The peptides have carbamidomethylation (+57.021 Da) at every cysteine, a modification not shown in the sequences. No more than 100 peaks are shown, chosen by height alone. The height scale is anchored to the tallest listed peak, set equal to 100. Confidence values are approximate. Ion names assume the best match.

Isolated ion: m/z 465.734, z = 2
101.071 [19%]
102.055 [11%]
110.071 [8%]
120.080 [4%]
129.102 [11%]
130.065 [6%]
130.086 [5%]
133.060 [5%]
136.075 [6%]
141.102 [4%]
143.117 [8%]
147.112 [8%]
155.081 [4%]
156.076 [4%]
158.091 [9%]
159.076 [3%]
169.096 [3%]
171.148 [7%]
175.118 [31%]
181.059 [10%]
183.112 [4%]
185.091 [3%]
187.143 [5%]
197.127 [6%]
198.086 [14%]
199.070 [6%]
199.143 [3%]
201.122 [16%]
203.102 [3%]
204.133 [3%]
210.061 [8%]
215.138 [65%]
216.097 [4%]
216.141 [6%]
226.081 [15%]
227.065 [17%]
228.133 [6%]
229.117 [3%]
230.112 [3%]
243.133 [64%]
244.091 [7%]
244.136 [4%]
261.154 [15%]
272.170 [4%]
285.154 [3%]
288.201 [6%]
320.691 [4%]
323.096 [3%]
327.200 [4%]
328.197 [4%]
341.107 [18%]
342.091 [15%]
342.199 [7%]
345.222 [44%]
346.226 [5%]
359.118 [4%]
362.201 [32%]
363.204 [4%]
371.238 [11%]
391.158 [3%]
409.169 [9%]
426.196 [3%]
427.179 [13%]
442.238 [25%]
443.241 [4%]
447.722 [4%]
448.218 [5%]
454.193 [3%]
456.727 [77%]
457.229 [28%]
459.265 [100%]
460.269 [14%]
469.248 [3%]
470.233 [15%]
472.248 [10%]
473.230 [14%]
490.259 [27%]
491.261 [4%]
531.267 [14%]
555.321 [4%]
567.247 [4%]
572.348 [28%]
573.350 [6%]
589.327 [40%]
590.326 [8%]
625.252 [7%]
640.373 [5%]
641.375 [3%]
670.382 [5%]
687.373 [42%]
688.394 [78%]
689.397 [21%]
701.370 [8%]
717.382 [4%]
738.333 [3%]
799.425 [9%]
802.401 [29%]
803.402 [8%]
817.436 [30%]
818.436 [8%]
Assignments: 101.07 [a1]; 158.09 [y1-NH3]; 175.12 [y1]; 201.12 [internal DI-CO]; 216.10 [a2]; 226.08 [b2-H2O]; 227.07 [b2-NH3]; 228.13 [internal IN]; 229.12 [internal DI]; 244.09 [b2]; 285.15 [internal ING]; 288.20 [y2]; 328.20 [y3-NH3]; 341.11 [b3-H2O]; 342.09 [b3-NH3]; 345.22 [y3]; 346.23 [y3 13C]; 359.12 [b3]; 442.24 [y4-NH3]; 443.24 [y4-NH3 13C]; 454.19 [b4-H2O]; 456.73 [precursor-H2O++]; 457.23 [precursor-H2O++ 13C]; 459.27 [y4]; 460.27 [y4 13C]; 555.32 [y5-NH3]; 572.35 [y5]; 573.35 [y5 13C]; 625.25 [b6-H2O]; 687.37 [y6]; 738.33 [b7-H2O]; 802.40 [y7]; 803.40 [y7 13C]
Ranked matches: {"QDDINGIR": "99%"}
Molecular formula: C37H63N13O15 | Calculated mass: 929.4567 Da | Share of listed intensity explained: 45% | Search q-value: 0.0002 | Protein match: Hatching enzyme-like (LOC116291179, A0A6P8HNG7) | Residues: 244-251 | Measured neutral mass: 929.453 Da

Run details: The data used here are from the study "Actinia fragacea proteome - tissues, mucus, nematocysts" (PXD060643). In terms of species, the sample is from Actinia fragacea. Sample conditions: extract: SDT buffer protein extract, trypsin digest. Protease used: trypsin. Tandem mass spectra were obtained on Q Exactive HF by means of HCD fragmentation.